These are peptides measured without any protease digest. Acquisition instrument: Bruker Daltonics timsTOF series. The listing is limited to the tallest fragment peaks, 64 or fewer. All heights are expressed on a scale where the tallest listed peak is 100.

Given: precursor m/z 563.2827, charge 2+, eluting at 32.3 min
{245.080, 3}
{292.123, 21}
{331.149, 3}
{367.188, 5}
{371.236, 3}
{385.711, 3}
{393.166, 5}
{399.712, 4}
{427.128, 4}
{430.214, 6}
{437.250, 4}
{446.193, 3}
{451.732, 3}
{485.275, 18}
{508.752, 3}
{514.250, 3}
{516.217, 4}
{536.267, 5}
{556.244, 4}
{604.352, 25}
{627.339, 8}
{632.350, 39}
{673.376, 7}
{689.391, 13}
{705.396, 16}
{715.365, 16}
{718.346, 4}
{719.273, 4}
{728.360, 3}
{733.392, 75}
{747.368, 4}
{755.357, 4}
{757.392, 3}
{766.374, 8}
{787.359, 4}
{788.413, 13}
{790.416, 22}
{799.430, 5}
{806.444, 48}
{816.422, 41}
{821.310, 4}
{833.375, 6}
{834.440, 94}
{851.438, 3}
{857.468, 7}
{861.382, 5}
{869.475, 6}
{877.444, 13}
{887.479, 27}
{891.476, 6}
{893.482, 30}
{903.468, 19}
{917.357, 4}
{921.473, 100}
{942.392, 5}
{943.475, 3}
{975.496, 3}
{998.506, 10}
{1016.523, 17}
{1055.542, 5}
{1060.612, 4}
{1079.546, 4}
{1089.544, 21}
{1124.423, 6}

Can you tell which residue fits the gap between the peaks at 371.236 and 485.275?
The step is 114.039; asparagine (N) has residue mass 114.043 and matches it.

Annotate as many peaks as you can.
292.123 (y2 +SW), 393.166 (y3 +T), 755.357 (y6 +NFT), 371.236 (b3 +RIT), 485.275 (b4 +N), 632.350 (b5 +F), 733.392 (b6 +T), 367.188 (b6^2), 834.440 (b7 +T), 921.473 (b8 +S), 715.365 (b6-H2O), 816.422 (b7-H2O), 903.468 (b8-H2O), 604.352 (a5), 705.396 (a6), 806.444 (a7), 893.482 (a8)

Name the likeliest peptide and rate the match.
RITNFTTSW (confident)

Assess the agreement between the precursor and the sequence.
Theoretical m/z 563.2880; mass error -9.4 ppm.

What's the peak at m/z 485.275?
m/z 485.275 is due to b4, that is, the first 4 residues (RITN), charge 1+.

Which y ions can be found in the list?
y2, y3 and y6.